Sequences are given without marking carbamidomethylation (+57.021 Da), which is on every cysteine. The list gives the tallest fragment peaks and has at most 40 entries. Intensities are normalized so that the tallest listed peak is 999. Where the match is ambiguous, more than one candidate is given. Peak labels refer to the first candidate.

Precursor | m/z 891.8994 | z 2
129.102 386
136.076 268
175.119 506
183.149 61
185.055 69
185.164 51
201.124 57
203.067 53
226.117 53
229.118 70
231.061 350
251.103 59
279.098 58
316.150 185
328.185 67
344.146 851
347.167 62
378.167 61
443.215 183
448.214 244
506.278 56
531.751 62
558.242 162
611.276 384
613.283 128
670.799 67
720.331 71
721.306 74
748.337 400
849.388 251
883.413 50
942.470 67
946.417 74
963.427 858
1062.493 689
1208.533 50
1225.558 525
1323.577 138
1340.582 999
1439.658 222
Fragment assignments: 136.076 immonium Y | 175.119 y1 | 201.124 internal-DL-CO | 203.067 a2 | 229.118 internal-DL | 231.061 b2 | 251.103 internal-DY-CO | 279.098 internal-DY | 316.150 a3 | 328.185 internal-DLV | 344.146 b3 | 347.167 y3 | 378.167 internal-VDY | 443.215 b4 | 448.214 y4 | 531.751 y9++ | 558.242 b5 | 611.276 y5 | 613.283 y10++ | 670.799 y11++ | 720.331 y12++ | 721.306 b6 | 748.337 y6 | 849.388 y7 | 963.427 y8 | 1062.493 y9 | 1208.533 y10-NH3 | 1225.558 y10 | 1323.577 y11-NH3 | 1340.582 y11 | 1439.658 y12
Ranking:
#1 DDLVDYVNTHYTGDR	firm, 99%
Modified residues: none
Molecular formula: C76H111N21O29
Calculated monoisotopic mass: 1781.7857 Da
Mass error: -0.8 ppm
Explained intensity: 90%
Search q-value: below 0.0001

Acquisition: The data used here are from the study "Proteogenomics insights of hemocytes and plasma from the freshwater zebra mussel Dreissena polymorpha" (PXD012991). Derived from Dreissena polymorpha. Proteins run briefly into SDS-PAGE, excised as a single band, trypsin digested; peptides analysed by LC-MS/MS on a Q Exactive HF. Protease: trypsin.